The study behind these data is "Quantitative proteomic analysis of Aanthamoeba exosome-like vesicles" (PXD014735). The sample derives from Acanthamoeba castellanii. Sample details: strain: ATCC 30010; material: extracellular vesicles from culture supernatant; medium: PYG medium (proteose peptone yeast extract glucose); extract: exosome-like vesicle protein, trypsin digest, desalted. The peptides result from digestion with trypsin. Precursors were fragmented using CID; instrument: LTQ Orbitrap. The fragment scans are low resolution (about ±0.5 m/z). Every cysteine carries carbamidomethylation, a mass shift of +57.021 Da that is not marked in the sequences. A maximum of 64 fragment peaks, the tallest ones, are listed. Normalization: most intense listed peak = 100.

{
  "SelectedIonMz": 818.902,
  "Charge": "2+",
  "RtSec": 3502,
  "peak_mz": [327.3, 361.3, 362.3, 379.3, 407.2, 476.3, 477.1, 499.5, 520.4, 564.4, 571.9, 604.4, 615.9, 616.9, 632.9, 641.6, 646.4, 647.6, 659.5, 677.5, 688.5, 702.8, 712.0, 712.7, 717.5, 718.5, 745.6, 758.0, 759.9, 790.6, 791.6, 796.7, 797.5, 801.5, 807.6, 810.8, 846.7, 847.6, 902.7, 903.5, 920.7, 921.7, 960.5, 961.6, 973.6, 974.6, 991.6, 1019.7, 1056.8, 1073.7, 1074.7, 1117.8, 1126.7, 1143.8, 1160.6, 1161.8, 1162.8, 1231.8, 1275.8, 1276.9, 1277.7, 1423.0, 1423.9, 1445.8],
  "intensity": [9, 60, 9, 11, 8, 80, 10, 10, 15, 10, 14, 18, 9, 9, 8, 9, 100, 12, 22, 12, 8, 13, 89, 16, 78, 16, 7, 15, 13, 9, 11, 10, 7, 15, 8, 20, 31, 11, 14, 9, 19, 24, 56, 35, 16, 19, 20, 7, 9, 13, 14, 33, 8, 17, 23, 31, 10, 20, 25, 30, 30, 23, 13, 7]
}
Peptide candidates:
  TIFDSLNEAGLDWR: 99%
Modifications: none
Cleavages seen: 10 of 13
Protein: Phosphoesterase family protein (ACA1_183960, L8H8F6)
Organism: Acanthamoeba castellanii
Stretches of unproven order: T1-I2, G10-L11, W13-R14
Interpreted peaks:
- 361.3: y2
- 476.3: y3
- 564.4: b5
- 646.4: y5
- 647.6: y5 13C
- 659.5: b6-H2O
- 677.5: b6
- 712.0: y12++
- 717.5: y6
- 718.5: y6 13C
- 791.6: b7
- 846.7: y7
- 847.6: y7 13C
- 902.7: b8-H2O
- 903.5: b8-H2O 13C
- 920.7: b8
- 960.5: y8
- 961.6: y8 13C
- 973.6: b9-H2O
- 974.6: b9-NH3
- 991.6: b9
- 1056.8: y9-NH3
- 1073.7: y9
- 1143.8: b11-H2O or y10-NH3
- 1160.6: y10
- 1161.8: b11
- 1162.8: b11 13C
- 1275.8: y11
- 1276.9: b12
- 1277.7: b12 13C
- 1423.0: y12
- 1423.9: y12 13C
- 1445.8: b13-NH3